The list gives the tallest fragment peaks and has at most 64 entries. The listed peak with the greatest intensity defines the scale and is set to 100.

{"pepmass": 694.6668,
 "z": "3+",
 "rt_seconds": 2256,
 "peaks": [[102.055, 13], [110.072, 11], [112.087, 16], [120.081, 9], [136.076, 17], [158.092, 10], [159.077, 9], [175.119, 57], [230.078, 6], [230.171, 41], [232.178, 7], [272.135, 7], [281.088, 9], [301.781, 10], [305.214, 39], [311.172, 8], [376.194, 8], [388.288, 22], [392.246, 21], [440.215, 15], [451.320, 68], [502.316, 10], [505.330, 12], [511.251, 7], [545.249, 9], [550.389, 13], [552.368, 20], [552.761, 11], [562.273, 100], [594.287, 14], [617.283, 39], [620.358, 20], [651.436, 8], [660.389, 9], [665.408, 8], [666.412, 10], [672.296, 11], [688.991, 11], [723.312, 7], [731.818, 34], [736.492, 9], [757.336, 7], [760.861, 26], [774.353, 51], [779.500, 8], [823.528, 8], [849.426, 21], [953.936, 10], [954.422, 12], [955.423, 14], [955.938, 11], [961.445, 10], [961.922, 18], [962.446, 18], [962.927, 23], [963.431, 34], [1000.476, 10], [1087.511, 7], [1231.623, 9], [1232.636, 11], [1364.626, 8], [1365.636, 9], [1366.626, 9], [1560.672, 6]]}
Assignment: (+304.21)-SLDNDESSRPDWSNR
Chance of being right: 99%
Alternative assignments: -
Modified residues: a TMTpro tag on the N-terminus
Precursor error: +2.5 ppm
Intensity explained: 48%
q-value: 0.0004
Neutral mass: 2080.979 Da
Fragment assignments: 175.119 = y1; 376.194 = y3; 562.273 = y4; 774.353 = y6; 552.761 = y9^2; 617.283 = y10^2; 731.818 = y12^2; 392.246 = b1; 505.330 = b2; 620.358 = b3; 849.426 = b5; 760.861 = b11^2; 158.092 = y1-17; 272.135 = y2-17; 545.249 = y4-17; 723.312 = y12-17^2; 961.445 = b6-17; 688.991 = p-17^3; 230.078 = int. DN; 102.055 = immonium E; 112.087 = immonium R-17; 305.214 = cleaved tag

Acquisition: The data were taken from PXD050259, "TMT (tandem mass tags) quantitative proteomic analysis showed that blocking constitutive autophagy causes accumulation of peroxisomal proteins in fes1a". The sample under study is from Arabidopsis thaliana. The study asks how autophagy contributes to acquired thermotolerance in Arabidopsis lacking the HSP70 co-chaperone FES1a. atg7 and atg7 fes1a seedlings were heat-acclimated, exposed to lethal heat stress and allowed to recover for 24 h, with unstressed seedlings as controls, in three biological replicates. Proteomes were compared by TMT quantitative proteomics. Sample details: material: seedlings; medium: MS solid medium. The protein sample was treated with trypsin for digestion. Recorded with HCD fragmentation (instrument: Q Exactive HF).